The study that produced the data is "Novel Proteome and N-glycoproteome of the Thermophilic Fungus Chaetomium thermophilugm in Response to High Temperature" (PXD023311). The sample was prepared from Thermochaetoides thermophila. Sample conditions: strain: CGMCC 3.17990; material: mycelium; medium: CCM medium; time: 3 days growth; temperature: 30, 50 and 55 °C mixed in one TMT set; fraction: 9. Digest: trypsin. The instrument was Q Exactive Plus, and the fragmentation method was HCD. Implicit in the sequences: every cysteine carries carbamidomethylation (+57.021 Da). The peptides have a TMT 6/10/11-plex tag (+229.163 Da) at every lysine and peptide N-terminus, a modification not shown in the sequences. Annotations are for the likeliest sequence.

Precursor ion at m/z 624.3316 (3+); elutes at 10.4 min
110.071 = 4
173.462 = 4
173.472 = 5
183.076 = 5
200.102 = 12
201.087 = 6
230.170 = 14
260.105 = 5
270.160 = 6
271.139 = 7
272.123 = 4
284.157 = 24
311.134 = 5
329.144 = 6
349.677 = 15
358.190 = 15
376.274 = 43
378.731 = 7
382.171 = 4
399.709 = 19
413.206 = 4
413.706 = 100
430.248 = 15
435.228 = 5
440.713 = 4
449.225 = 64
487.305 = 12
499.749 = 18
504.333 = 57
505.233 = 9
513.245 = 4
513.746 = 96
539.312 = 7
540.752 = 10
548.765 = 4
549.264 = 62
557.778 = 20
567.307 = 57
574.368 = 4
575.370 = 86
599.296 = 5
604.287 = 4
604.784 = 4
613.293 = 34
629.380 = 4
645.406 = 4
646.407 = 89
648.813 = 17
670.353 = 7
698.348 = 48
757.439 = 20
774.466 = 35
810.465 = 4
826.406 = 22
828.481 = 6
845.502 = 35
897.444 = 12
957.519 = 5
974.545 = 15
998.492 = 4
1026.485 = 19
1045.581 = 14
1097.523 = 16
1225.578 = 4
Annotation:
- 376.27: y1
- 504.33: y2
- 575.37: y3
- 646.41: y4
- 774.47: y5
- 845.50: y6
- 974.55: y7
- 1045.58: y8
- 430.25: b2
- 567.31: b3
- 284.16: b3²⁺
- 698.35: b4
- 349.68: b4²⁺
- 826.41: b5
- 413.71: b5²⁺
- 897.44: b6
- 449.23: b6²⁺
- 1026.49: b7
- 513.75: b7²⁺
- 1097.52: b8
- 549.26: b8²⁺
- 1225.58: b9
- 613.29: b9²⁺
- 648.81: b10²⁺
- 487.31: y2-NH3
- 629.38: y4-NH3
- 757.44: y5-NH3
- 828.48: y6-NH3
- 957.52: y7-NH3
- 440.71: b6-NH3²⁺
- 505.23: b7-NH3²⁺
- 540.75: b8-NH3²⁺
- 604.29: b9-H2O²⁺
- 604.78: b9-NH3²⁺
- 539.31: a3
- 670.35: a4
- 998.49: a7
- 183.08: AE-H2O internal
- 200.10: QA internal
- 201.09: AE internal
- 260.11: MQ internal
- 271.14: AQA internal
- 272.12: AEA internal
- 311.13: QAE-H2O internal
- 329.14: QAE internal
- 110.07: imm. H
- 230.17: cleaved tag
Peptide matches:
1. AEHMQAEAQAAQK: confident
Elemental formula: C73[13C]8H133N21[15N]2O25S; Theoretical neutral mass: 1869.9773 Da; Share of listed intensity explained: 90%; Protein's organism: Chaetomium thermophilum; Measured neutral mass: 1869.973 Da; Order not shown by the fragments: A1-E2